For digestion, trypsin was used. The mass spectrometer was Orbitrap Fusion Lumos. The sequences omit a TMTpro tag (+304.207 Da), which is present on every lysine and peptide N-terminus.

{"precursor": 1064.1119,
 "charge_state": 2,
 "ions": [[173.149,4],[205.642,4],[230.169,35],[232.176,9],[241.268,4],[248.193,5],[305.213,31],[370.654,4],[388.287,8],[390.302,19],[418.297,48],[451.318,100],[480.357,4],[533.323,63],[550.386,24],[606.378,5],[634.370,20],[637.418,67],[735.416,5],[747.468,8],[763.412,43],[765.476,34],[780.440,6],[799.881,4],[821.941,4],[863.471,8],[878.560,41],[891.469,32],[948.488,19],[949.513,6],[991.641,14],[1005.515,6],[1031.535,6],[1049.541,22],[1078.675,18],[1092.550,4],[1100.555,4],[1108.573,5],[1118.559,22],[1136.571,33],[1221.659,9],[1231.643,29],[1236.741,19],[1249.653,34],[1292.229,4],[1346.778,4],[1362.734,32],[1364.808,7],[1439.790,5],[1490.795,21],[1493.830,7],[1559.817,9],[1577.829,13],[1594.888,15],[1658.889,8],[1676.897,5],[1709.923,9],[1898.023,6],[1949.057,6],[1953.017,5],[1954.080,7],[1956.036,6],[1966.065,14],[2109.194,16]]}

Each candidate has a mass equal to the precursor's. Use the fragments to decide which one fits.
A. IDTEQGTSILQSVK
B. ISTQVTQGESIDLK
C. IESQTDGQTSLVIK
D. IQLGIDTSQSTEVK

Pick A, IDTEQGTSILQSVK. The number of matched b and y ions is 25 for A, 5 for B, 7 for C and 6 for D.

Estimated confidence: 99%
Ions assigned: [(305.213, "intact tag"), (390.302, "a1"), (418.297, "b1"), (451.318, "y1"), (533.323, "b2"), (550.386, "y2"), (606.378, "a3"), (634.370, "b3"), (637.418, "y3"), (735.416, "a4"), (747.468, "y4-H2O"), (763.412, "b4"), (765.476, "y4"), (863.471, "a5"), (878.560, "y5"), (891.469, "b5"), (948.488, "b6"), (991.641, "y6"), (1031.535, "b7-H2O"), (1049.541, "b7"), (1078.675, "y7"), (1108.573, "a8"), (1118.559, "b8-H2O"), (1136.571, "b8"), (1221.659, "a9"), (1231.643, "b9-H2O"), (1236.741, "y9"), (1249.653, "b9"), (1346.778, "y10-H2O"), (1362.734, "b10"), (1364.808, "y10"), (1490.795, "b11"), (1493.830, "y11"), (1559.817, "b12-H2O"), (1577.829, "b12"), (1594.888, "y12"), (1658.889, "b13-H2O"), (1676.897, "b13"), (1709.923, "y13")]